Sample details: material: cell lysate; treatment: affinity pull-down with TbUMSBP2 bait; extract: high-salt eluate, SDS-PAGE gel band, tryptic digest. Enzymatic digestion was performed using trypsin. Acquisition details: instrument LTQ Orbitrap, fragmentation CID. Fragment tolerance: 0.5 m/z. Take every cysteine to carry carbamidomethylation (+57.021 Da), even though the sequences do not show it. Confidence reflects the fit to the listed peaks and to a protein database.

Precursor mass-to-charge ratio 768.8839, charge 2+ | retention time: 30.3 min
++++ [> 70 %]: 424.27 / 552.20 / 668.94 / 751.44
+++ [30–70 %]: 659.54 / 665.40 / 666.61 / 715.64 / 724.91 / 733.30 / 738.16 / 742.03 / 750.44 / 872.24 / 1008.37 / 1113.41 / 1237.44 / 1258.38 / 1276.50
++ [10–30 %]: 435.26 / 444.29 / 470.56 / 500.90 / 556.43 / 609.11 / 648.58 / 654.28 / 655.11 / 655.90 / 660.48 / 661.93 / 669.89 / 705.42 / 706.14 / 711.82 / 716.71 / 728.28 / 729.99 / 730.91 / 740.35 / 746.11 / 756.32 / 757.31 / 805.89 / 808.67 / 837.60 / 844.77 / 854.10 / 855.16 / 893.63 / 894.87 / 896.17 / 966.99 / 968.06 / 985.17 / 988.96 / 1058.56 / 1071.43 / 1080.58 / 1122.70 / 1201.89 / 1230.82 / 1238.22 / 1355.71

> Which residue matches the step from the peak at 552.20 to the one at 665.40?
For a gap of 113.20, the match is leucine or isoleucine (L/I), with residue mass 113.08.

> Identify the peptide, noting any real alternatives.
SLVDNDDILQYNK
Confidence in the match: confident, 99%

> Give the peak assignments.
424.27 (y3) | 552.20 (y4) | 665.40 (y5) | 668.94 (y11^2) | 872.24 (b8) | 1008.37 (y8) | 1113.41 (b10) | 1237.44 (y10) | 1276.50 (b11)